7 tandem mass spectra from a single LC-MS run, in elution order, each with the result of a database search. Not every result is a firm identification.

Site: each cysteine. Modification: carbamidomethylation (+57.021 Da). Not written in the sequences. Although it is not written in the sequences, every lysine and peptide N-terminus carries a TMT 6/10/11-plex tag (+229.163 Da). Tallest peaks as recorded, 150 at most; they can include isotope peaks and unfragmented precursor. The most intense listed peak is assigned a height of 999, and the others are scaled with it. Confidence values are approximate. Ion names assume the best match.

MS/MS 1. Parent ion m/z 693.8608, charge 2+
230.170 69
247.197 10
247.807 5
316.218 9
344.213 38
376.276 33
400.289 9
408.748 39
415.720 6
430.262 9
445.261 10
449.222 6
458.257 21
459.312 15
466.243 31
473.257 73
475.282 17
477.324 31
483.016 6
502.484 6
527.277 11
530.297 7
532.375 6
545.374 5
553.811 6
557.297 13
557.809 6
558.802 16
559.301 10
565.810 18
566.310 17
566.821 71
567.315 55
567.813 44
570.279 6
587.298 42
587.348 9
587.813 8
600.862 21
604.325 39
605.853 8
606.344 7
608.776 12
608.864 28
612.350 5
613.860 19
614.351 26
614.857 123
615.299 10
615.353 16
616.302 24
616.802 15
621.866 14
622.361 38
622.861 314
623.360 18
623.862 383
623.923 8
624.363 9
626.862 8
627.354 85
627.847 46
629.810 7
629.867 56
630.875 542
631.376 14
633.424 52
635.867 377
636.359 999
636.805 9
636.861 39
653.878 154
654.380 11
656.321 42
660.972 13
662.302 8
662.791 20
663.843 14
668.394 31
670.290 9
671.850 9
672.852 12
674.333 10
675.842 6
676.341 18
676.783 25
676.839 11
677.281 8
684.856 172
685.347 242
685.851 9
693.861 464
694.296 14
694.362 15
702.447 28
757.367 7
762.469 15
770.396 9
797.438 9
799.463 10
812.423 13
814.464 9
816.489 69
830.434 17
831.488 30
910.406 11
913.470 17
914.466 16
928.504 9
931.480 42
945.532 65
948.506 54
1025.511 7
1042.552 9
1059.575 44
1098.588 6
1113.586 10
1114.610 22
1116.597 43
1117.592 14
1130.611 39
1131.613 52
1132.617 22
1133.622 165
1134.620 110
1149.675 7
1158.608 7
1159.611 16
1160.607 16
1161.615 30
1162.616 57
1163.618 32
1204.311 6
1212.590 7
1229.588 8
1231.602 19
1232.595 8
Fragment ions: y1 = 376.276, y2 = 477.324, y3 = 633.424, b1 = 344.213, b2 = 473.257, b3 = 587.298, b5 = 910.406, y2-H2O = 459.312, y4-H3PO4 = 702.447, y5-H3PO4 = 816.489, y5-H3PO4++ = 408.748, y5-NH3++ = 449.222, y6-H3PO4 = 945.532, b4-H3PO4 = 656.321, b5-H3PO4 = 812.423, b6-H3PO4 = 913.470, a1 = 316.218, a2 = 445.261, precursor-H2O++ = 684.856, precursor-NH3++ = 685.347, precursor++ = 693.861, cleaved tag = 230.170, precursor-NH3++ M+1 = 685.851, precursor++ M+1 = 694.362, b6-H3PO4 M+1 = 914.466
Rank 1: NENS(ph)RTK
Match probability: 0.98
Could also be: none
Molecular formula: C48[13C]8H98N15[15N]2O21P | Theoretical neutral mass: 1385.7070 Da | Protein: Erythrocyte membrane protein pfemp3 (PF3D7_1133200, Q8II32) | Order not shown by the fragments: none

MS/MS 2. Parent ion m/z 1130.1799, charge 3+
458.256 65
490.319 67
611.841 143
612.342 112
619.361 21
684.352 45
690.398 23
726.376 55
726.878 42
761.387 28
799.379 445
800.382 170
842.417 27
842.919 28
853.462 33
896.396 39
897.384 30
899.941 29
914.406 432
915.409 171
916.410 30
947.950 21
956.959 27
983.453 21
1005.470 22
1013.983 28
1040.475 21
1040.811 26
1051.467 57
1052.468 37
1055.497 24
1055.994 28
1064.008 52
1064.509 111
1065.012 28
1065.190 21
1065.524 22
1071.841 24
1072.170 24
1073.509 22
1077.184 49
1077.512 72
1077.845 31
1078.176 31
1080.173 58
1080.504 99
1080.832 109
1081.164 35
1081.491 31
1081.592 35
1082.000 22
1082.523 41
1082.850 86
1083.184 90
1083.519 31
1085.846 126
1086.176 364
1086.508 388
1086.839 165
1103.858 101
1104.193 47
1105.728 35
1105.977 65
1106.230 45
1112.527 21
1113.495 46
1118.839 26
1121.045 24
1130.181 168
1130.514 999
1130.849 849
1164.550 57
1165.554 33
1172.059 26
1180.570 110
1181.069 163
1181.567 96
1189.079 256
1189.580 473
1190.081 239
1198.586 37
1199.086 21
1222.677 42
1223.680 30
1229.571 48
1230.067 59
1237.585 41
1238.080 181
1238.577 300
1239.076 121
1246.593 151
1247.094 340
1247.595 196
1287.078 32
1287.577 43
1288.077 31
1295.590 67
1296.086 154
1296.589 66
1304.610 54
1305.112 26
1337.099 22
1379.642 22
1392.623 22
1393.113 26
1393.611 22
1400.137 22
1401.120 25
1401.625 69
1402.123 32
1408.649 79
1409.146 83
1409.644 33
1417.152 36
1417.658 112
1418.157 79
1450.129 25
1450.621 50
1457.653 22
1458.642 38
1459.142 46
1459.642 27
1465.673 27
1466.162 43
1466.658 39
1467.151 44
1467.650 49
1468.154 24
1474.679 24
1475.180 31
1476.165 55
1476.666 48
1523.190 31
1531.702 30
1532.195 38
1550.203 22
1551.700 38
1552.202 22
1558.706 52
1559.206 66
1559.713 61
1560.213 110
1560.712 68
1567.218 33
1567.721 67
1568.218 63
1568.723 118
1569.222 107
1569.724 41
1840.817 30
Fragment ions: y2 = 490.319, y3 = 619.361, y4 = 690.398, y5 = 853.462, y8 = 1222.677, y8++ = 611.841, y10++ = 726.376, y19++ = 1295.590, b2 = 458.256, b4 = 684.352, b5 = 799.379, b6 = 914.406, b7 = 1051.467, b8 = 1164.550, b10 = 1379.642, y12-H3PO4++ = 842.417, y16-H3PO4++ = 1064.008, y18-H3PO4++ = 1189.079, y19-H3PO4++ = 1246.593, y19-NH3++ = 1287.078, y22-H3PO4++ = 1417.152, b6-H2O = 896.396, b6-NH3 = 897.384, b22-H3PO4++ = 1401.120, precursor+++ = 1130.181, y8++ M+1 = 612.342, y10++ M+1 = 726.878, b5 M+1 = 800.382, y12-H3PO4++ M+1 = 842.919, b6 M+1 = 915.409, b6 M+2 = 916.410, b7 M+1 = 1052.468, y16-H3PO4++ M+1 = 1064.509, y16-H3PO4++ M+2 = 1065.012, b8 M+1 = 1165.554, y18-H3PO4++ M+1 = 1189.580, y18-H3PO4++ M+2 = 1190.081, y8 M+1 = 1223.680, y19-H3PO4++ M+1 = 1247.094, y19-H3PO4++ M+2 = 1247.595, y19-NH3++ M+1 = 1287.577, y19-NH3++ M+2 = 1288.077, y19++ M+1 = 1296.086, y19++ M+2 = 1296.589, b22-H3PO4++ M+1 = 1401.625, b22-H3PO4++ M+2 = 1402.123, y22-H3PO4++ M+1 = 1417.658, y22-H3PO4++ M+2 = 1418.157
Rank 1: NNPEDDHITNNNYS(ph)NDVNRYAENK
Match probability: 0.99
Could also be: none
Molecular formula: C132[13C]8H213N40[15N]2O54P | Theoretical neutral mass: 3387.5159 Da | Protein: Uncharacterized protein (PF3D7_1312800, Q8IEJ4) | Order not shown by the fragments: N1-N2, P3-E4, T9-N10, N11-S14, N15-D16, V17-R19, N23-K24

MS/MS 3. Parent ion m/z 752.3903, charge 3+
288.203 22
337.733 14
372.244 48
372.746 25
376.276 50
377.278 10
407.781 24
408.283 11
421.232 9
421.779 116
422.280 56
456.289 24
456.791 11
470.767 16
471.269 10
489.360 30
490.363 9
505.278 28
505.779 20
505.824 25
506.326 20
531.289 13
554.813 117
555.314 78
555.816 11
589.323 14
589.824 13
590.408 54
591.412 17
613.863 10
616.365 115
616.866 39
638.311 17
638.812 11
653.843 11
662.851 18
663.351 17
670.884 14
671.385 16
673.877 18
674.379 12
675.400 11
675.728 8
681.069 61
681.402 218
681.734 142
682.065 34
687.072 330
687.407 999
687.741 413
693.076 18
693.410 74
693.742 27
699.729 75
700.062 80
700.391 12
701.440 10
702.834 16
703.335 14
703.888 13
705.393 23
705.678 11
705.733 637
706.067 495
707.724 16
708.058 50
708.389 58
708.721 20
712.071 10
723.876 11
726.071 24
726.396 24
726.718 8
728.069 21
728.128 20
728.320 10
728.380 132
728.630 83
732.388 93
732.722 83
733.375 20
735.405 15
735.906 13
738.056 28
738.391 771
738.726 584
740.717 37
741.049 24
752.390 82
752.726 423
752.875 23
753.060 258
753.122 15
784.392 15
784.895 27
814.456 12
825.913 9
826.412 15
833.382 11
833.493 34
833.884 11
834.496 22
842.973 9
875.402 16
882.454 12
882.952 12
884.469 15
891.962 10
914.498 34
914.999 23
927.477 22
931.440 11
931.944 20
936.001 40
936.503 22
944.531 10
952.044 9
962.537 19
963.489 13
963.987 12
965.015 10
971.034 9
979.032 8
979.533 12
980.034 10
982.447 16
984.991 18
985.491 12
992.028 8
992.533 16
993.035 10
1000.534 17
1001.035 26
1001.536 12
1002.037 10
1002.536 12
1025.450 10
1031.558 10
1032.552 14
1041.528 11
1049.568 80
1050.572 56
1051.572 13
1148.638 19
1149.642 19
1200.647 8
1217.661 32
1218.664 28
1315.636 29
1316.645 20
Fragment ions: y1 = 376.276, y2 = 489.360, y3 = 590.408, y5 = 833.493, y6 = 962.537, y7 = 1049.568, y8 = 1148.638, y9 = 1315.636, b2++ = 337.733, b3++ = 421.232, b4++ = 470.767, b10++ = 833.382, y4-H2O = 701.440, y6-H2O = 944.531, y7-H2O = 1031.558, y9-H3PO4 = 1217.661, b3-H3PO4++ = 372.244, b4-H3PO4++ = 421.779, b5-H3PO4++ = 505.278, b6-H3PO4++ = 554.813, b7-H2O++ = 638.311, b8-H3PO4++ = 662.851, b8-H2O++ = 702.834, b10-H3PO4++ = 784.392, b12-H2O++ = 931.440, precursor+++ = 752.390, b3-H3PO4++ M+1 = 372.746, y1 M+1 = 377.278, b4-H3PO4++ M+1 = 422.280, b4++ M+1 = 471.269, y2 M+1 = 490.363, b5-H3PO4++ M+1 = 505.779, b6-H3PO4++ M+1 = 555.314, b6-H3PO4++ M+2 = 555.816, y3 M+1 = 591.412, b7-H2O++ M+1 = 638.812, b8-H3PO4++ M+1 = 663.351, b8-H2O++ M+1 = 703.335, b10-H3PO4++ M+1 = 784.895, b10++ M+1 = 833.884, y5 M+1 = 834.496, b12-H2O++ M+1 = 931.944, y7 M+1 = 1050.572, y7 M+2 = 1051.572, y8 M+1 = 1149.642, y9-H3PO4 M+1 = 1218.664, y9 M+1 = 1316.645
Rank 1: SKS(ph)VS(ph)VSENETIK
Match probability: 0.75
Could also be: S(ph)KSVS(ph)VSENETIK 0.25
Protein: Inner membrane complex protein 1f, putative (PF3D7_1351700, A0A5K1K988)

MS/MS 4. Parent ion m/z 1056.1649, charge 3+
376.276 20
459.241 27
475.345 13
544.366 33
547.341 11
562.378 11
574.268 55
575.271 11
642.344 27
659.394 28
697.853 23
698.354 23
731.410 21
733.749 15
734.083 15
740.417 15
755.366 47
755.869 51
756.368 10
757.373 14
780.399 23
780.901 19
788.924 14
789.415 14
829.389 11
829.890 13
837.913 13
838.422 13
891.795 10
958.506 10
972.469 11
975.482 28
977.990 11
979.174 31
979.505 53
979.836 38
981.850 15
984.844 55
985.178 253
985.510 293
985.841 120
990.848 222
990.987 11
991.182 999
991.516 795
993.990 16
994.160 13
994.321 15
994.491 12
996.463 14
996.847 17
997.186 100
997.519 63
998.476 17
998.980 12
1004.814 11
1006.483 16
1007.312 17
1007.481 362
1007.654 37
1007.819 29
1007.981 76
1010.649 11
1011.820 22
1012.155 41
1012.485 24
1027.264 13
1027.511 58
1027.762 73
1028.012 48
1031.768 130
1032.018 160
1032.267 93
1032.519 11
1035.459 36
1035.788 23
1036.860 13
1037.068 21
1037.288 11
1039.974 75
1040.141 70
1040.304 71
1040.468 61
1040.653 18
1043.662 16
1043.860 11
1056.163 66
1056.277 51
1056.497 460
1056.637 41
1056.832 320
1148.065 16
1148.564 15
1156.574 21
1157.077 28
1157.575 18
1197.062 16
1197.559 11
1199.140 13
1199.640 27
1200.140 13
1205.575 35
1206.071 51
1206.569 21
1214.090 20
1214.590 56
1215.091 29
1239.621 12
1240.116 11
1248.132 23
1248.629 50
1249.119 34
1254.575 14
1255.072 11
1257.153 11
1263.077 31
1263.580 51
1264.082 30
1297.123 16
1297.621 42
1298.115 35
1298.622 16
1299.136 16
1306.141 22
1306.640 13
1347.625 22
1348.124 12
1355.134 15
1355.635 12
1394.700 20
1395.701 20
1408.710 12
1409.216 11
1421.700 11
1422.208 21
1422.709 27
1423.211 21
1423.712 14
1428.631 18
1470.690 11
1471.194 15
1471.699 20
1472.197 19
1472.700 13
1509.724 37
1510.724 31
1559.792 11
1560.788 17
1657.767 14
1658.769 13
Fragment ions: y1 = 376.276, y2 = 475.345, y3 = 642.344, y4 = 757.373, y9 = 1657.767, y9++ = 829.389, y15++ = 1297.123, b2 = 459.241, b3 = 574.268, b8 = 1394.700, b8++ = 697.853, b9 = 1509.724, b9++ = 755.366, b14++ = 1205.575, b15++ = 1263.077, y3-H3PO4 = 544.366, y4-H3PO4 = 659.394, y9-H3PO4 = 1559.792, y9-H3PO4++ = 780.399, y10-H3PO4++ = 837.913, y15-H3PO4++ = 1248.132, b14-H3PO4++ = 1156.574, b14-NH3++ = 1197.062, b15-H3PO4++ = 1214.090, b15-NH3++ = 1254.575, precursor+++ = 1056.163, b3 M+1 = 575.271, b8++ M+1 = 698.354, b9++ M+1 = 755.869, b9++ M+2 = 756.368, y9-H3PO4++ M+1 = 780.901, y9++ M+1 = 829.890, b14-H3PO4++ M+1 = 1157.077, b14-H3PO4++ M+2 = 1157.575, b14-NH3++ M+1 = 1197.559, b14++ M+1 = 1206.071, b14++ M+2 = 1206.569, b15-H3PO4++ M+1 = 1214.590, b15-H3PO4++ M+2 = 1215.091, y15-H3PO4++ M+1 = 1248.629, b15-NH3++ M+1 = 1255.072, b15++ M+1 = 1263.580, b15++ M+2 = 1264.082, y15++ M+1 = 1297.621, y15++ M+2 = 1298.115, y15++ M+3 = 1298.622, b8 M+1 = 1395.701, b9 M+1 = 1510.724, y9-H3PO4 M+1 = 1560.788, y9 M+1 = 1658.769
Rank 1: NDDSFKNDDS(ph)FKNDDS(ph)VK
Match probability: 0.99
Could also be: none
Molecular formula: C118[13C]16H210N28[15N]4O51P2 | Theoretical neutral mass: 3165.4716 Da | Protein: Probable cytosolic iron-sulfur protein assembly protein CIAO1 homolog (PF3D7_1209400, Q8I5V5) | Order not shown by the fragments: N1-D2, S4-D8, S10-D14

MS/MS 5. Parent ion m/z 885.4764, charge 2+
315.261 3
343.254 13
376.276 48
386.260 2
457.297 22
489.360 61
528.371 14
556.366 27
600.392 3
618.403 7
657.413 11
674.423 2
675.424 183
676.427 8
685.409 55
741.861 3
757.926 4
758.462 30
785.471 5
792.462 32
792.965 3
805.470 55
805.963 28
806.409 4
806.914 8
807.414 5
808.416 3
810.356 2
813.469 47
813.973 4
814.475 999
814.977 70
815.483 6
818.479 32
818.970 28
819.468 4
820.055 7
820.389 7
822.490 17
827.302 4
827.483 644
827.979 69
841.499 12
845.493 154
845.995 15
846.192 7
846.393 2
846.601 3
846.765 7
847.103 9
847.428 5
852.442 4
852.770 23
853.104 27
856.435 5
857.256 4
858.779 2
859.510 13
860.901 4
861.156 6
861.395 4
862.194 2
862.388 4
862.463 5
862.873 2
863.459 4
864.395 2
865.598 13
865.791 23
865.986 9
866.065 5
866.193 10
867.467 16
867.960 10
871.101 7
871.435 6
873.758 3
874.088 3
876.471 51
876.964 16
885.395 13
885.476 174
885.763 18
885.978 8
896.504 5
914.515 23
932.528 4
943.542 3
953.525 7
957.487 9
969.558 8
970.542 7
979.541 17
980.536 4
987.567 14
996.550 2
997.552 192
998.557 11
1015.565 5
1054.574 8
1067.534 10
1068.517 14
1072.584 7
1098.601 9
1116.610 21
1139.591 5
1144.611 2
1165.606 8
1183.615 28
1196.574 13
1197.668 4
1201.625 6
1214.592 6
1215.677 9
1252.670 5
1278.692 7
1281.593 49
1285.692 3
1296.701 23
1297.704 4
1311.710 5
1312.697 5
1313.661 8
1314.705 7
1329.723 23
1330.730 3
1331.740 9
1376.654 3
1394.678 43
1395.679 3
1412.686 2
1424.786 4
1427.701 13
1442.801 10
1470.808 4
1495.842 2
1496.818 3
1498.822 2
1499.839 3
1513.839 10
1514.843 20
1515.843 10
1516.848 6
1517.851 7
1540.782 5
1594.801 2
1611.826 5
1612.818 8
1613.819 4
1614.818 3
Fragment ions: y1 = 376.276, y2 = 489.360, y3 = 618.403, y4 = 675.424, y5 = 856.435, y6 = 957.487, y8 = 1214.592, y9 = 1313.661, y10 = 1427.701, b1 = 343.254, b2 = 457.297, b3 = 556.366, b4 = 685.409, b5 = 813.469, b6 = 914.515, b9 = 1281.593, b10 = 1394.678, y3-H2O = 600.392, y4-H2O = 657.413, y5-H3PO4 = 758.462, y6-H3PO4 = 859.510, y7-H3PO4 = 987.567, y7-H2O = 1067.534, y7-NH3 = 1068.517, y8-H3PO4 = 1116.610, y8-H2O = 1196.574, y9-H3PO4 = 1215.677, y10-H3PO4 = 1329.723, b6-H2O = 896.504, b7-H3PO4 = 997.552, b8-H3PO4 = 1054.574, b9-H3PO4 = 1183.615, b10-H3PO4 = 1296.701, a1 = 315.261, a3 = 528.371, a5 = 785.471, precursor-H2O++ = 876.471, precursor++ = 885.476, y4 M+1 = 676.427, precursor++ M+1 = 885.978, b7-H3PO4 M+1 = 998.557, b10-H3PO4 M+1 = 1297.704, y10-H3PO4 M+1 = 1330.730, b10 M+1 = 1395.679
Rank 1: LNVEQTT(ph)GEIK
Match probability: 0.98
Could also be: none
Molecular formula: C68[13C]8H131N16[15N]2O27P | Theoretical neutral mass: 1768.9378 Da | Protein: histone acetyltransferase (PF3D7_0416400, C0H4A7) | Order not shown by the fragments: none

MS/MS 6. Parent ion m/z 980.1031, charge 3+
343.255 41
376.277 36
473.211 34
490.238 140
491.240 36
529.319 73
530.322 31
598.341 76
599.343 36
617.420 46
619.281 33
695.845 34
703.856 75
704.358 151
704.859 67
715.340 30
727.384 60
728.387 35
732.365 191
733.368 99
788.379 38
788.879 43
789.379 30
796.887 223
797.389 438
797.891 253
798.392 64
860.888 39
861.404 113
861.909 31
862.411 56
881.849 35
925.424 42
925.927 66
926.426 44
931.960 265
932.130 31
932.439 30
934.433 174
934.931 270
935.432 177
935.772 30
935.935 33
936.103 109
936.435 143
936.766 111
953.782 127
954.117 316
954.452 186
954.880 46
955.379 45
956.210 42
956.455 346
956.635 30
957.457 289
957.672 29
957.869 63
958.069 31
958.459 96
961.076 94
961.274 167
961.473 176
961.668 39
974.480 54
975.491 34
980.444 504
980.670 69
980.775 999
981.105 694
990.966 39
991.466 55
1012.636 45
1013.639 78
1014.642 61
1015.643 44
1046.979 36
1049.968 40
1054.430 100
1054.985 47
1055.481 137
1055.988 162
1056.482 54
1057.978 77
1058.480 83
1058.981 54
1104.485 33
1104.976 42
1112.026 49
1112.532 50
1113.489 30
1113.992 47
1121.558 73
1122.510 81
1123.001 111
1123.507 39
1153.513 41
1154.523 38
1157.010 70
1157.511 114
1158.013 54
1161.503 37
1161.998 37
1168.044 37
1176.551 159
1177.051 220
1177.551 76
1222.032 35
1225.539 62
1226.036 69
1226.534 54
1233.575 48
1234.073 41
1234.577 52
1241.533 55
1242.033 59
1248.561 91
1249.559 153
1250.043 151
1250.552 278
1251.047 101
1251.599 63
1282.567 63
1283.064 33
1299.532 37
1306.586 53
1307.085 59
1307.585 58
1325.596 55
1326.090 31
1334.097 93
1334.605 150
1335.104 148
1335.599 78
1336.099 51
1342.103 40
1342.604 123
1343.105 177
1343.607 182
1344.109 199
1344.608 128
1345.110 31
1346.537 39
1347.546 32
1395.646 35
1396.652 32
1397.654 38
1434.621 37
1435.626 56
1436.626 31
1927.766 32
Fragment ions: y4 = 490.238, y5 = 619.281, y6 = 732.365, y7 = 861.404, y9 = 1121.558, y11++ = 703.856, y13++ = 796.887, b1 = 343.255, b3 = 529.319, b7 = 1054.430, b9 = 1346.537, y4-NH3 = 473.211, y6-NH3 = 715.340, y10-NH3 = 1233.575, y13-NH3++ = 788.379, y15-NH3++ = 934.433, y18-NH3++ = 1113.489, b4-H3PO4 = 598.341, b5-H3PO4 = 727.384, b7-H3PO4 = 956.455, b9-H3PO4 = 1248.561, b11-H3PO4 = 1434.621, b16-H3PO4++ = 1054.985, y4 M+1 = 491.240, b3 M+1 = 530.322, b4-H3PO4 M+1 = 599.343, b5-H3PO4 M+1 = 728.387, y6 M+1 = 733.368, y13-NH3++ M+1 = 788.879, y13-NH3++ M+2 = 789.379, y7 M+1 = 862.411, y15-NH3++ M+1 = 934.931, y15-NH3++ M+2 = 935.432, y15-NH3++ M+3 = 935.935, b7-H3PO4 M+1 = 957.457, y18-NH3++ M+1 = 1113.992, y10-NH3 M+1 = 1234.577, b9 M+1 = 1347.546, b11-H3PO4 M+1 = 1435.626, b11-H3PO4 M+2 = 1436.626
Rank 1: IGES(ph)ENDYEGEREFLELENSNR
Match probability: 0.99
Could also be: none
Molecular formula: C117[13C]4H186N32[15N]O50P | Theoretical neutral mass: 2937.2868 Da | Protein: Zinc finger protein, putative (PF3D7_1008100, Q8IJW2) | Order not shown by the fragments: G2-E3, S4-D7, Y8-E9, G10-E11, R12-E13, F14-L15, N19-R22

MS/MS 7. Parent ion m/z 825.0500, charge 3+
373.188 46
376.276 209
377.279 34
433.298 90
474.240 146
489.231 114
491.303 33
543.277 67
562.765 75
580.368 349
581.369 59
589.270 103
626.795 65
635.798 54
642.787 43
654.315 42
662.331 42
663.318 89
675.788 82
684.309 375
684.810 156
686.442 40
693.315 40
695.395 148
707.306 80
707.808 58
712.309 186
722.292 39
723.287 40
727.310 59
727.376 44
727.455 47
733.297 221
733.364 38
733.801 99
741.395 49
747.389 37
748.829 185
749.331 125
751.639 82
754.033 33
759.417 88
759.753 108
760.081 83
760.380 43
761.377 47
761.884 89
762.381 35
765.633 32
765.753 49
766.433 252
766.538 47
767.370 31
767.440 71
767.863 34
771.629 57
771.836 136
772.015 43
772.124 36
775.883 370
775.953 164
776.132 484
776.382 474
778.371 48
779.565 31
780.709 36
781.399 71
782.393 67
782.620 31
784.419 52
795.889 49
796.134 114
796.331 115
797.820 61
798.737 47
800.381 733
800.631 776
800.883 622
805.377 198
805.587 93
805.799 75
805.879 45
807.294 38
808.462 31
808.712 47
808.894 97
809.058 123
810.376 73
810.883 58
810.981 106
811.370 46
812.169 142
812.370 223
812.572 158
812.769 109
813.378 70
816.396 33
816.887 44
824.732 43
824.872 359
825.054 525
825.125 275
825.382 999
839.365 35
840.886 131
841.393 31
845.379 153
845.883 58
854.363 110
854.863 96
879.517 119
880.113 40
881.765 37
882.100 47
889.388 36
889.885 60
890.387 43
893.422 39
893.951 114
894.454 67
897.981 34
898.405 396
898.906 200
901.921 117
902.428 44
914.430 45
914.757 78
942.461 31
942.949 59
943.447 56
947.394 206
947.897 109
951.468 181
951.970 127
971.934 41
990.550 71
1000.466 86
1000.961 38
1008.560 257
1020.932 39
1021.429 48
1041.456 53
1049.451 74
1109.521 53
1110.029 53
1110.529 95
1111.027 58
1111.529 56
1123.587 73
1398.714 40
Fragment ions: y1 = 376.276, y2 = 433.298, y3 = 580.368, y4 = 695.395, y5 = 766.433, y6 = 879.517, y7 = 1008.560, y8 = 1123.587, y10 = 1398.714, y13++ = 942.949, y14++ = 1000.466, b2 = 474.240, b3 = 589.270, b4++ = 373.188, b8++ = 675.788, b9++ = 733.297, b10++ = 797.820, b11++ = 854.363, b12++ = 889.885, b13++ = 947.394, b14++ = 1020.932, y7-H2O = 990.550, y13-H3PO4++ = 893.951, y14-H3PO4++ = 951.468, b6-H3PO4++ = 489.231, b7-H3PO4++ = 562.765, b8-H3PO4++ = 626.795, b9-H3PO4++ = 684.309, b10-H3PO4++ = 748.829, b11-H3PO4++ = 805.377, b12-H3PO4++ = 840.886, b13-H3PO4++ = 898.405, b14-H3PO4++ = 971.934, precursor+++ = 825.054, y1 M+1 = 377.279, y3 M+1 = 581.369, b9-H3PO4++ M+1 = 684.810, b9++ M+1 = 733.801, b10-H3PO4++ M+1 = 749.331, y5 M+1 = 767.440, b11-H3PO4++ M+1 = 805.879, precursor+++ M+1 = 825.382, b12-H3PO4++ M+1 = 841.393, b11++ M+1 = 854.863, b12++ M+1 = 890.387, y13-H3PO4++ M+1 = 894.454, b13-H3PO4++ M+1 = 898.906, y13++ M+1 = 943.447, b13++ M+1 = 947.897, y14-H3PO4++ M+1 = 951.970, y14++ M+1 = 1000.961, b14++ M+1 = 1021.429
Rank 1: EDDRYS(ph)FQDEIADFGK
Match probability: 0.99
Could also be: none
Molecular formula: C100[13C]8H160N23[15N]2O39P | Theoretical neutral mass: 2472.1252 Da | Protein: Uncharacterized protein (PF3D7_1447100, Q8IL01) | Order not shown by the fragments: E1-D2, Y5-S6, F7-Q8

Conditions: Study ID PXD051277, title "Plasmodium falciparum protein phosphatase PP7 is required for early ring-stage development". organism=Plasmodium falciparum 3D7. Conditions of this sample: strain: 3D7 DiCre PP7-HA:loxP; material: schizonts (saponin-lysed parasite pellet); medium: RPMI 1640 with Albumax II in human erythrocytes; extract: SMOAC phosphopeptide enrichment, basic reversed-phase fractionation; tmt channels: vehicle (DMSO) vs rapamycin-induced PP7 disruption, 5 each; fraction: fraction 4. Protein cleavage by trypsin. Spectra were recorded on Orbitrap Eclipse using CID fragmentation.